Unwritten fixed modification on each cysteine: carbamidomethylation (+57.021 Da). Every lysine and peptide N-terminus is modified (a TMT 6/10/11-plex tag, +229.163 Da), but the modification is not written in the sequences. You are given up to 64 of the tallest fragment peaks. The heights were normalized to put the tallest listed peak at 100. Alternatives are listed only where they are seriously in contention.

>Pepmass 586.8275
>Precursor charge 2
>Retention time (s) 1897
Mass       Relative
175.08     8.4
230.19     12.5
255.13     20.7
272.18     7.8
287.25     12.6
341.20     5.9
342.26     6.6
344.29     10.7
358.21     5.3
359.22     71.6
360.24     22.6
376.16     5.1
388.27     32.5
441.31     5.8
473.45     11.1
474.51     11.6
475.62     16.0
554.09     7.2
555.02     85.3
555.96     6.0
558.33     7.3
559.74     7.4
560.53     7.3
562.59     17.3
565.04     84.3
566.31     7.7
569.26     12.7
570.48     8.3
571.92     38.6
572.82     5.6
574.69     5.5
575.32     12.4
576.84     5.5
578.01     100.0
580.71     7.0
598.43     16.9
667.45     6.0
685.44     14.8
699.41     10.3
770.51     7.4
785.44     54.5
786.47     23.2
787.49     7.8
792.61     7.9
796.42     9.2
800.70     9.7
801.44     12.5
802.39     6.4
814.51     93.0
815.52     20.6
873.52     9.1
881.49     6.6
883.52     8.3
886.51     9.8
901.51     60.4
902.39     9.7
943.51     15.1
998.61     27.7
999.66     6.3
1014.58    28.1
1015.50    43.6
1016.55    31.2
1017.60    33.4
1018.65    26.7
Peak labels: {"175.08": "y(1)", "272.18": "y(2)", "359.22": "y(3)", "575.32": "y(5)", "785.44": "y(7)", "886.51": "y(8)", "287.25": "b(1)", "388.27": "b(2)", "598.43": "b(4)", "685.44": "b(5)", "814.51": "b(6)", "901.51": "b(7)", "998.61": "b(8)", "255.13": "y(2)-NH3", "341.20": "y(3)-H2O", "342.26": "y(3)-NH3", "558.33": "y(5)-NH3", "667.45": "b(5)-H2O", "796.42": "b(6)-H2O", "883.52": "b(7)-H2O", "873.52": "a(7)", "578.01": "precursor-H2O++", "786.47": "y(7) isotope", "815.52": "b(6) isotope", "902.39": "b(7) isotope", "999.66": "b(8) isotope"}
Putative peptide: GTPISESPR
Match probability: 0.99
Close rivals: none
Modifications: only the fixed ones
Elemental formula: C47[13C]4H86N13[15N]O17
Monoisotopic mass: 1171.6400 Da
Precursor mass error: +0.4 ppm
Explained intensity: 50%
Backbone bonds with an ion: 7 of 8
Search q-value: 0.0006
Organism: Mus musculus

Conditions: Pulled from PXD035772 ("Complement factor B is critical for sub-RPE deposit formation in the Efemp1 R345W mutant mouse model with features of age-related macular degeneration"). Sample from Mus musculus. The study tests whether alternative complement pathway factor B (Cfb) is needed for sub-RPE deposit formation in Efemp1 R345W knock-in mice, a model with features of age-related macular degeneration. Eye proteomes from aged mice of different genotypes were compared by TMT11 multiplexed quantitative proteomics. All runs are fractions of one pooled labelled sample. The protein sample was treated with trypsin for digestion. Measured on Orbitrap Fusion Lumos (CID). Fragments were measured at unit resolution, so match them within 0.5 m/z.